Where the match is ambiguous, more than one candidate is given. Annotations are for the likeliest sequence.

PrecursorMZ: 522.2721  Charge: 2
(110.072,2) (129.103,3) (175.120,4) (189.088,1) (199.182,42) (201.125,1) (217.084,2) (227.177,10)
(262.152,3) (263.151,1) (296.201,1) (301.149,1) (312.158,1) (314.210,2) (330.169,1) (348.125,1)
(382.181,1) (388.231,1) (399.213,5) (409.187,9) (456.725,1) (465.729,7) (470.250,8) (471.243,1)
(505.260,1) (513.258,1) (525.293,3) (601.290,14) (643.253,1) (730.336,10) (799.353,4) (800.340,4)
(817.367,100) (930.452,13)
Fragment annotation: 817.367 y7 | 199.182 a2 | 601.290 y5 | 930.452 y8 | 730.336 y6 | 227.177 b2 | 409.187 y7++ | 470.250 y4 | 465.729 y8++ | 399.213 y3 | 175.120 y1 | 799.353 y7-H2O | 800.340 y7-NH3 | 262.152 y2 | 217.084 internal-SE | 110.072 Imm-H | 314.210 b3 | 301.149 y5++ | 456.725 y8-H2O++ | 296.201 b3-H2O | 201.125 internal-IS | 330.169 internal-ISE | 189.088 internal-SE-CO | 312.158 internal-ISE-H2O | 348.125 internal-SEM
Best match: IISEMAHSR (prob. 0.99)
Modifications: none
Elemental formula: C43H74N14O14S
Calculated monoisotopic mass: 1042.5230 Da
Bonds covered: 8 of 8
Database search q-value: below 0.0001
From protein: Serine acetyltransferase (C3Y92_07755, A0A4P6HPN1)
Location: 185-193

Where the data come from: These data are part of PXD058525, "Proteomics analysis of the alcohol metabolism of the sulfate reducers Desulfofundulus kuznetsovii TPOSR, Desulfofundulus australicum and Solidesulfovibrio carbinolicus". The sample: material: cells; genotype: wild type; treatment: electron donor: ethanol; dose: 20 mM; medium: sulfate basal medium with cobalt and vitamin B12; time: mid-exponential phase. The protein sample was treated with trypsin for digestion. These are HCD spectra acquired on Orbitrap Exploris 480.